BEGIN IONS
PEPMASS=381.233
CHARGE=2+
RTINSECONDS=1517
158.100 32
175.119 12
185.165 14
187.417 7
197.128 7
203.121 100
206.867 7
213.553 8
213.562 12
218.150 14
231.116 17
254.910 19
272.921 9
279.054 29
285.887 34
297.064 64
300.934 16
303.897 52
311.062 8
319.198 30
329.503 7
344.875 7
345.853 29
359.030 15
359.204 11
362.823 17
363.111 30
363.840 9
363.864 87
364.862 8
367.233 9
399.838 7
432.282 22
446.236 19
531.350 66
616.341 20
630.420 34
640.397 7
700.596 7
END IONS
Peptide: MVVLTAK
Confidence: confident
PTMs: none
Chemical formula: C34H64N8O9S
Calculated monoisotopic mass: 760.4517 Da
Bond coverage: 5 of 6
Neutral mass: 760.451 Da
Residues whose order the peaks leave open: A6-K7
Assignments:
* 218.150 = y2
* 319.198 = y3
* 432.282 = y4
* 531.350 = y5
* 630.420 = y6
* 231.116 = b2
* 203.121 = a2

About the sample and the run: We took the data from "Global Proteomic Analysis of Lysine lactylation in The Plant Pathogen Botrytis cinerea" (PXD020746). Sample details: organism: Botrytis cinerea; strain: B05.10; material: mycelium; genotype: wild type; medium: YEPD; extract: anti-lactyllysine enriched tryptic peptides. Cleavage enzyme: trypsin. Spectra were recorded on Q Exactive HF using HCD fragmentation.